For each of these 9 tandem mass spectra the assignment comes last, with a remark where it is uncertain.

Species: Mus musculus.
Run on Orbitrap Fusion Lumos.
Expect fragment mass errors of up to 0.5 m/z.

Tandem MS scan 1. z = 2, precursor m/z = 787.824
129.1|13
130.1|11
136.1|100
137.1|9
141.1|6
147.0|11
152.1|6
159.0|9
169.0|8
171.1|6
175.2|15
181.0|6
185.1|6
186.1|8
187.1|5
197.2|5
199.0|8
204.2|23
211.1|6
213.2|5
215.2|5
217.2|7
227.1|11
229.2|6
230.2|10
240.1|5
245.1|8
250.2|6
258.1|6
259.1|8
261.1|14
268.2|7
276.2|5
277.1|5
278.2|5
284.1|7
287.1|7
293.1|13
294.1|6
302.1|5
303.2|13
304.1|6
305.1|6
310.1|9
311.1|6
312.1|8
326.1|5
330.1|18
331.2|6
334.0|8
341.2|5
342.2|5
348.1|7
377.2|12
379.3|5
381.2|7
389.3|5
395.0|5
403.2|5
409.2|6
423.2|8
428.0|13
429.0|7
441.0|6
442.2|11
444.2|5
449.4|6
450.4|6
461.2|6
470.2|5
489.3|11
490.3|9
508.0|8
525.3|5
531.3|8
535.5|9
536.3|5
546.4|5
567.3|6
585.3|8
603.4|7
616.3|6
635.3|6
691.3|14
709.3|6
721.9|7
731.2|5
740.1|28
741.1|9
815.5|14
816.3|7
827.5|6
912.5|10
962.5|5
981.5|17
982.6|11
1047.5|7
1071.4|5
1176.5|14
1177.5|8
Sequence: unidentified

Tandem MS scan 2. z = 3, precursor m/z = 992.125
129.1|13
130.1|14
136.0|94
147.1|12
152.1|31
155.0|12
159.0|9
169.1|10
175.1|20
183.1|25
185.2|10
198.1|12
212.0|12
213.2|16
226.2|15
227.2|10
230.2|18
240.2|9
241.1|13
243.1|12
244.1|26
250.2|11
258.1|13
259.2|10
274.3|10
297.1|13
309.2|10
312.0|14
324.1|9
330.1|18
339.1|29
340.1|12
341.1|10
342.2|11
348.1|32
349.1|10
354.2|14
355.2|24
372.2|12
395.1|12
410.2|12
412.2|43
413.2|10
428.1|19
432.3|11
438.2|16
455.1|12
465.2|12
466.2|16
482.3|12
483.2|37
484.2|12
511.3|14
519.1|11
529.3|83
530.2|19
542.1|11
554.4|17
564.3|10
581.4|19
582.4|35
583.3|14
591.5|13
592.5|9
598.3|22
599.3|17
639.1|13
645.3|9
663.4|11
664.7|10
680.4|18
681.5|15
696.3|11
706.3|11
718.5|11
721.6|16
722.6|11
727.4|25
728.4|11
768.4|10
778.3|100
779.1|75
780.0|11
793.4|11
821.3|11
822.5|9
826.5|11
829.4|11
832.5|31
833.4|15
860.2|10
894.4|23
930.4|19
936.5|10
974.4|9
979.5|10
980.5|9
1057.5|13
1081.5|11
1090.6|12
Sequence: QENGAVVPLQAGDGEEGPAPQPHS[+79.9663]PPSTK, near certain
Fragment ions:
- 147.1: y1
- 230.2: a2 or y2-H2O
- 258.1: b2
- 354.2: b3-H2O
- 372.2: b3
- 412.2: b4-NH3
- 413.2: b4-NH3 isotope
- 432.3: y4
- 483.2: b5-NH3
- 484.2: b5-NH3 isotope
- 529.3: y5
- 530.2: y5 isotope
- 598.3: y6-H3PO4
- 680.4: b7-H2O
- 696.3: y6
- 778.3: b8-NH3
- 826.5: b17++
- 832.5: y8-H3PO4
- 930.4: y8
- 1057.5: y10-H3PO4
- 1090.6: y21++ or b11-NH3

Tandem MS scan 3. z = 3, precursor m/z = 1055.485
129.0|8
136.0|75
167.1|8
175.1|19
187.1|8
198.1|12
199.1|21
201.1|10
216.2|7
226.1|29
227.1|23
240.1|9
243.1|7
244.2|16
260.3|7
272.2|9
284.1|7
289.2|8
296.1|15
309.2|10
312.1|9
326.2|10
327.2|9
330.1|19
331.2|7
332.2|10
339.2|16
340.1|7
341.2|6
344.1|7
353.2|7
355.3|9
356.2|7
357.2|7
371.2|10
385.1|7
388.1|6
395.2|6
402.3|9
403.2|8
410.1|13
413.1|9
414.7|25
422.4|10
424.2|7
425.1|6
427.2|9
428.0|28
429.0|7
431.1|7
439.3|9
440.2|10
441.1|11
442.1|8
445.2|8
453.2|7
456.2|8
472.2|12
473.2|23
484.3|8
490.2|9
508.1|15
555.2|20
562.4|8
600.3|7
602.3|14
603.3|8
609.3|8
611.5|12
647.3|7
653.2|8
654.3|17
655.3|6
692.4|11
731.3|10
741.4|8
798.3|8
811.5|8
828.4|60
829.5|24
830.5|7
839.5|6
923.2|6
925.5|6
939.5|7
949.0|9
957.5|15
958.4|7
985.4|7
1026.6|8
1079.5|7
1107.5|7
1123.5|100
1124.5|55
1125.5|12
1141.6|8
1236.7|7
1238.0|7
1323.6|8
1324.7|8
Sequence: no peptide assigned

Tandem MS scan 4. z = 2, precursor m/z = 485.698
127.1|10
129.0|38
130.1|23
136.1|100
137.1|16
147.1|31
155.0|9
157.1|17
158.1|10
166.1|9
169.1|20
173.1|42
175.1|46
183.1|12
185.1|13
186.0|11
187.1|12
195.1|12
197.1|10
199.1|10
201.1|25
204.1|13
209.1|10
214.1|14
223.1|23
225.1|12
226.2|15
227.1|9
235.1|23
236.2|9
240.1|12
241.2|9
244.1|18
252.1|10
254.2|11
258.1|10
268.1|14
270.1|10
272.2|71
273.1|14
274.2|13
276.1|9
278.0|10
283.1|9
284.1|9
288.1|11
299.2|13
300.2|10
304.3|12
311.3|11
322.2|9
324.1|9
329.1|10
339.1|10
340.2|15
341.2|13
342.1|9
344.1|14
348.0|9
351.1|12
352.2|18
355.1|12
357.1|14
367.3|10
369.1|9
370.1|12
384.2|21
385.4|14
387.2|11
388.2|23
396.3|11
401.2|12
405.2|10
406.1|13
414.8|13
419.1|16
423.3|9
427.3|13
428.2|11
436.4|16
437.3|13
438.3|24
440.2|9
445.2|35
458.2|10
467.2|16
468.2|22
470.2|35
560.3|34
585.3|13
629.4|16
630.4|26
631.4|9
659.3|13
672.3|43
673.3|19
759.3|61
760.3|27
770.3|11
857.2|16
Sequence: ISSDES[+79.9663]PR, near certain
Fragment ions:
- 173.1: a2
- 175.1: y1
- 183.1: b2-H2O
- 201.1: b2
- 254.2: y2-H2O
- 270.1: b3-H2O
- 272.2: y2
- 288.1: b3
- 470.2: y4-H3PO4
- 585.3: y5-H3PO4
- 672.3: y6-H3PO4
- 673.3: y6-H3PO4 isotope
- 759.3: y7-H3PO4
- 760.3: y7-H3PO4 isotope
- 770.3: y6
- 857.2: y7

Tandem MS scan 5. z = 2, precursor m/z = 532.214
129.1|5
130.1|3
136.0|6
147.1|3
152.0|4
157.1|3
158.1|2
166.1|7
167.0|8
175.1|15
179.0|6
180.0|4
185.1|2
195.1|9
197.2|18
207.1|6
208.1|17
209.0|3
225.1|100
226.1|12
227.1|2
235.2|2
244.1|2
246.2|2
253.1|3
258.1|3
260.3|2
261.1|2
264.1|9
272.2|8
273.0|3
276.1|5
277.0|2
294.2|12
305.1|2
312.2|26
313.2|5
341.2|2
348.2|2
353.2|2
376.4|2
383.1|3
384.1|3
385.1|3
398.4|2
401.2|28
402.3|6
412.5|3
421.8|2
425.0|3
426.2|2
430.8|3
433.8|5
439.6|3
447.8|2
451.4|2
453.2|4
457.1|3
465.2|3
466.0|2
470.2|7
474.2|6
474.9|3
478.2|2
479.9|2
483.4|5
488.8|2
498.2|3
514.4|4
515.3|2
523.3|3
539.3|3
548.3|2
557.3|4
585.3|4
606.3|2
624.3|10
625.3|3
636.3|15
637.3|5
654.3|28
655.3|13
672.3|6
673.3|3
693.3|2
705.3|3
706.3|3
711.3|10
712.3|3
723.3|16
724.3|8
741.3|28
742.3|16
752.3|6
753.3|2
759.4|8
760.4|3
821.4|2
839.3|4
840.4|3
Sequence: SHSPSS[+79.9663]PER, very likely / SHSPS[+79.9663]SPER, long shot
Fragment ions (first sequence):
- 157.1: y1-H2O
- 175.1: y1
- 197.2: a2
- 207.1: b2-H2O
- 208.1: b2-NH3
- 225.1: b2
- 294.2: b3-H2O
- 312.2: b3
- 401.2: y3
- 402.3: y3 isotope
- 470.2: y4-H3PO4
- 478.2: b5-H2O
- 557.3: y5-H3PO4
- 654.3: y6-H3PO4
- 741.3: y7-H3PO4
- 752.3: y6
- 753.3: y6 isotope
- 839.3: y7

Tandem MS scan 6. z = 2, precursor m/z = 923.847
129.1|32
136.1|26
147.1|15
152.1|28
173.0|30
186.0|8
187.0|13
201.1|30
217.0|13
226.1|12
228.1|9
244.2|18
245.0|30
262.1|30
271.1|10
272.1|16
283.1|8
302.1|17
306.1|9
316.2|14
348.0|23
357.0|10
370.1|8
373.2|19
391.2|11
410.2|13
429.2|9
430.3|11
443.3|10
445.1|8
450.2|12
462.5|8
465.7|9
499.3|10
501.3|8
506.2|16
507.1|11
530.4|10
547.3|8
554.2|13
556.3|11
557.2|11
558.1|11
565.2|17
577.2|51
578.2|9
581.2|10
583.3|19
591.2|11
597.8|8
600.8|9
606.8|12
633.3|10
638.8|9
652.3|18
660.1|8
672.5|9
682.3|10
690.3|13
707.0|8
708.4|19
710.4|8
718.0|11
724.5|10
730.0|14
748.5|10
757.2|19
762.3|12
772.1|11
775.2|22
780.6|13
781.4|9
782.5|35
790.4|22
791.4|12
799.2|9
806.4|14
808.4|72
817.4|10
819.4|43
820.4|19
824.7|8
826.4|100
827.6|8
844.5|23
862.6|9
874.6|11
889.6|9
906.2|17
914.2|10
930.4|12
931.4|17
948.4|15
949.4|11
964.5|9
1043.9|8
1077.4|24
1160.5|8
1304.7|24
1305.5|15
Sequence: AEDEGS[+79.9663]TEEGGKADEDK, toss-up / AEDEGST[+79.9663]EEGGKADEDK, toss-up
Fragment ions (first sequence):
- 129.1: y1-H2O
- 147.1: y1
- 173.0: a2
- 201.1: b2
- 244.2: y2-H2O
- 262.1: y2
- 316.2: b3
- 373.2: y3-H2O
- 391.2: y3
- 410.2: y8++
- 445.1: b4
- 506.2: y4
- 577.2: y5
- 578.2: y5 isotope
- 762.3: y7
- 819.4: y8
- 820.4: y8 isotope
- 930.4: b9-H3PO4 or y9-H2O
- 931.4: y9-NH3
- 948.4: y9
- 949.4: y9 isotope
- 1077.4: y10
- 1160.5: y11-H2O

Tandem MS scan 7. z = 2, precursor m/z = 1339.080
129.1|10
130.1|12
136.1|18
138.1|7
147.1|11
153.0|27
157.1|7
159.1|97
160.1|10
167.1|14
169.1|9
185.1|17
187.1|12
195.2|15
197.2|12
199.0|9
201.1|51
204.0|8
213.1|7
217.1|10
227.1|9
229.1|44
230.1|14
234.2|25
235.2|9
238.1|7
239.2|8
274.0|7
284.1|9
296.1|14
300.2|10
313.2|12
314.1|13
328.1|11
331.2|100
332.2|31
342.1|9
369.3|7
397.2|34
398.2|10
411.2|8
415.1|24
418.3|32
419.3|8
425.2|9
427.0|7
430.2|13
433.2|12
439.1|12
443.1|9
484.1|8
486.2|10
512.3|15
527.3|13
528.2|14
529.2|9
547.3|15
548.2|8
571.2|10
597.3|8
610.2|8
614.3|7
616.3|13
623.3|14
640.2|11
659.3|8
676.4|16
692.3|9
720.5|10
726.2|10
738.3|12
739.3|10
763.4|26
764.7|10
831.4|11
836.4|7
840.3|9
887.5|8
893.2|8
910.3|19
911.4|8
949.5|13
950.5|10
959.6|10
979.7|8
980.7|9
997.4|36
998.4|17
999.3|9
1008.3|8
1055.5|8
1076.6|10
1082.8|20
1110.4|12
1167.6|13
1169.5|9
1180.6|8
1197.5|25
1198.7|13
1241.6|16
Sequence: no confident match

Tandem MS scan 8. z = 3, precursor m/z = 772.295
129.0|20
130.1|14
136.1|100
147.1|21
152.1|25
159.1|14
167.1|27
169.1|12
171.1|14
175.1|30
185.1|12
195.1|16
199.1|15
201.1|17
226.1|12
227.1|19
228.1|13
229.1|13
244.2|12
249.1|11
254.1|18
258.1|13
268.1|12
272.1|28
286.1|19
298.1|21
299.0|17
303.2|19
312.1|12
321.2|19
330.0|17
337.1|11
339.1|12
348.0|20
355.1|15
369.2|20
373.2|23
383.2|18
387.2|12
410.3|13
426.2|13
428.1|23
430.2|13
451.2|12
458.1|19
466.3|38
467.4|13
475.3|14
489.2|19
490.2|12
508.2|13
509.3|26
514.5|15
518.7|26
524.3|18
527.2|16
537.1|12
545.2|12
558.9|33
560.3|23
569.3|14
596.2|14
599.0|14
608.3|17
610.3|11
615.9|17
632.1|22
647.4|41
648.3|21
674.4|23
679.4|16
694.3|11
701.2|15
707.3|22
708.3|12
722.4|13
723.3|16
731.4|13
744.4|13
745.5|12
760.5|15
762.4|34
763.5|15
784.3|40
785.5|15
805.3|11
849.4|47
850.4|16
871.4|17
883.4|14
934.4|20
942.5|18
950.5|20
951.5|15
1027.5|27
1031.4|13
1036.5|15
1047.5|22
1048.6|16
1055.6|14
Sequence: MS[+79.9663]PMGTASGSNS[+79.9663]PTSDSASVQR, likely / MSPMGT[+79.9663]ASGSNS[+79.9663]PTSDSASVQR, long shot
Fragment ions (first sequence):
- 175.1: y1
- 201.1: b2-H3PO4
- 286.1: y2-NH3
- 298.1: b3-H3PO4
- 303.2: y2
- 489.2: y4
- 527.2: b4
- 558.9: y11-H3PO4++
- 560.3: y5
- 647.4: y6
- 648.3: y6 isotope
- 744.4: y7-H2O
- 762.4: y7
- 763.5: y7 isotope
- 849.4: y8
- 850.4: y8 isotope
- 950.5: y9
- 951.5: y9 isotope
- 1047.5: y10
- 1048.6: y10 isotope

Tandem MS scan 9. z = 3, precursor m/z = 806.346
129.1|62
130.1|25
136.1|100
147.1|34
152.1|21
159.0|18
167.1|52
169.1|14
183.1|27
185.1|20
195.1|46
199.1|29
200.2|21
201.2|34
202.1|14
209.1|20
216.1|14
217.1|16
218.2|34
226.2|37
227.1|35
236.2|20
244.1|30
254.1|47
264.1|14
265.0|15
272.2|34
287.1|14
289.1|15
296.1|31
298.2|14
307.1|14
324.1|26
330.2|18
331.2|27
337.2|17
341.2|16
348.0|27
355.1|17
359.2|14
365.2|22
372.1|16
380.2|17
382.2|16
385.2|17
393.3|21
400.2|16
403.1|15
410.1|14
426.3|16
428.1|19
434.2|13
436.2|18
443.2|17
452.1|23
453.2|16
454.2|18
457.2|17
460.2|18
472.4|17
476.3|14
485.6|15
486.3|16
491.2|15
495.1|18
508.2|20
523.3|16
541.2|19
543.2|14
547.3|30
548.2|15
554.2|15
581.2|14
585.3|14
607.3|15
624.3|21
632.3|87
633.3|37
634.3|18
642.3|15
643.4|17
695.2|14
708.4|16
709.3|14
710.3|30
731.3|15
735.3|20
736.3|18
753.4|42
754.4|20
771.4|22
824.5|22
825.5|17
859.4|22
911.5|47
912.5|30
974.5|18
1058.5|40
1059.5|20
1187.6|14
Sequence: ETKLS[+79.9663]TEPS[+79.9663]PEFSNYSEIAK, toss-up / ETKLST[+79.9663]EPS[+79.9663]PEFSNYSEIAK, long shot
Fragment ions (first sequence):
- 129.1: y1-H2O
- 136.1: immonium Y
- 147.1: y1
- 201.2: y2-NH3
- 218.2: y2
- 331.2: y3
- 341.2: b3-H2O
- 359.2: b3
- 460.2: y4
- 472.4: b4
- 547.3: y5
- 642.3: b6-H3PO4
- 710.3: y6
- 771.4: b7-H3PO4
- 824.5: y7
- 911.5: y8
- 912.5: y8 isotope
- 1058.5: y9
- 1059.5: y9 isotope
- 1187.6: y10